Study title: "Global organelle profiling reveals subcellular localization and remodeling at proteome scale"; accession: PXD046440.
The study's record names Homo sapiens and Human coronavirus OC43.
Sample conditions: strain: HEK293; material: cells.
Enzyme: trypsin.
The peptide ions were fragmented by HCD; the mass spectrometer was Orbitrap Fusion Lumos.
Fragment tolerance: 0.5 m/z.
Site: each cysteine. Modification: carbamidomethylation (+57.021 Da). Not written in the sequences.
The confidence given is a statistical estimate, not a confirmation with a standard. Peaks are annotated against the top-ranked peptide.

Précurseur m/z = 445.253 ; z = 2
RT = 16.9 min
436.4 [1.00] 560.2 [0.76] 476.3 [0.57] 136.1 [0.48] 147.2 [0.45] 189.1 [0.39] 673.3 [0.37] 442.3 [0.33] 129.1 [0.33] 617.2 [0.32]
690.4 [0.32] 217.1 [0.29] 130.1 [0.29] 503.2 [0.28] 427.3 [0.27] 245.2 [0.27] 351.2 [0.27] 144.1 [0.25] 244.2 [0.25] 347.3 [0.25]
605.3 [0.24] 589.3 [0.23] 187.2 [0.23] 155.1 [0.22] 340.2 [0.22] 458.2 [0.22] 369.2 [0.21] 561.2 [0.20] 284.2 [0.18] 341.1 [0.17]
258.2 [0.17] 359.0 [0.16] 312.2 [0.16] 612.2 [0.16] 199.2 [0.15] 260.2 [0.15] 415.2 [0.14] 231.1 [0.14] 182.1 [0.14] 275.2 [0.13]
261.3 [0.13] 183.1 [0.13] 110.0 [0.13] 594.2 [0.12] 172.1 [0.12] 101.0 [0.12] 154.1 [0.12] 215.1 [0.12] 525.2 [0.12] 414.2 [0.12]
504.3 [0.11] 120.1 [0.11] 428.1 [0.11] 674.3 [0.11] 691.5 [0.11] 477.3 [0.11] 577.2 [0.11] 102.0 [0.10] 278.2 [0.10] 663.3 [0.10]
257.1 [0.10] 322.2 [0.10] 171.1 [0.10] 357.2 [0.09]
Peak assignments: 147.2 is y1 +K | 260.2 is y2 +L | 347.3 is y3 +S | 476.3 is y4 +E | 589.3 is y5 +I | 690.4 is y6 +T | 414.2 is b4 | 129.1 is y1-H2O | 458.2 is y4-H2O | 182.1 is b2-H2O | 284.2 is b3-NH3 | 525.2 is b5-H2O | 101.0 is a1 | 172.1 is a2 | 436.4 is parent-H2O^2 | 477.3 is y4 iso1 | 691.5 is y6 iso1
Top hit: QATIESLK - almost certain
Modified residues: none | Chemical formula: C38H68N10O14 | Cleavages seen: 6 of 7 | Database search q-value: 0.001 | Protein's organism: Homo sapiens | Precursor neutral mass: 888.491 Da | Stretches of unproven order: Q1-A2